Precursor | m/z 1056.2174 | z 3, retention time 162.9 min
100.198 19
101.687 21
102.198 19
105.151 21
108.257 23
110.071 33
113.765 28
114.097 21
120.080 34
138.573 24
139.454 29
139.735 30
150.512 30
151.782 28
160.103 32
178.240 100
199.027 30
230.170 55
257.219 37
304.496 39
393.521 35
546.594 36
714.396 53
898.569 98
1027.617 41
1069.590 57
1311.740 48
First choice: [TMT6plex]-NQLEIQNLQEDWDHFEPLLSSLLR 0.60; alternatively other 0.40
Fragment ions: 110.071: imm H, 120.080: imm F, 230.170: cleaved tag, 714.396: b4, 898.569: y8, 1027.617: y9, 1069.590: b7, 1311.740: y11

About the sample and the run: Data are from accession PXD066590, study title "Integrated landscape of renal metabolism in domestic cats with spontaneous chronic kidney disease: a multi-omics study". Sample: Felis catus. Conditions of this sample: material: kidney medulla. The digest was prepared with trypsin. MS instrument: Orbitrap Fusion Lumos.